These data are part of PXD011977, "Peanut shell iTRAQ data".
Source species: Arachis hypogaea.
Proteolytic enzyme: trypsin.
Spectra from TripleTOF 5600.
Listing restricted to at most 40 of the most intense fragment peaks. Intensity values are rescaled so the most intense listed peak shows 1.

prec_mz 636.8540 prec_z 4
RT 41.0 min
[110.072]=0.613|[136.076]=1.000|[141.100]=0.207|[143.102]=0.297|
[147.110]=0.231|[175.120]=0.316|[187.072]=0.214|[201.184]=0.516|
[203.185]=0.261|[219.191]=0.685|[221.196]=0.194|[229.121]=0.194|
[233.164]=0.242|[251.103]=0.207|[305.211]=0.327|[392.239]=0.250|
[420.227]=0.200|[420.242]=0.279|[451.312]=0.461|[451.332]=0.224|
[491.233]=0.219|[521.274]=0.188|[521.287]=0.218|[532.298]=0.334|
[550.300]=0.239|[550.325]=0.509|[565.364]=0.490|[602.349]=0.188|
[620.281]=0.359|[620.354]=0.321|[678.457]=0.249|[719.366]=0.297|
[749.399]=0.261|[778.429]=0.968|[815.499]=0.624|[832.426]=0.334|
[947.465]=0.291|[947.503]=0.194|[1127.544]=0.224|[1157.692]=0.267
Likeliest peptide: (+304.21)-SGTIDYGEFIAATVHLNK(+304.21) [0.99]
Modifications: an iTRAQ 8-plex tag on the N-terminus and an iTRAQ 8-plex tag on K18; Calculated mass: 2543.3845 Da; Precursor mass error: +0.9 ppm; Explained intensity: 48%; Cleavages seen: 9 of 17; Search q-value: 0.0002; Neutral mass: 2543.387 Da; Residues whose order the peaks leave open: G2-T3, I4-D5, Y6-E8, F9-I10, A11-V14
Annotation: 451.312: y1; 565.364: y2; 678.457: y3; 815.499: y4; 1157.692: y8; 392.239: b1; 550.325: b3; 778.429: b5; 1127.544: b8; 532.298: b3-H2O; 187.072: internal-GE; 110.072: imm. H; 136.076: imm. Y; 305.211: intact tag
Probably co-isolated: (+304.21)-DTVETIEVVENMAR/3 at m/z 637.33, with 175.120: y1; 521.287: b2; 620.281: y5; 620.354: b3; 749.399: b4; 947.465: y8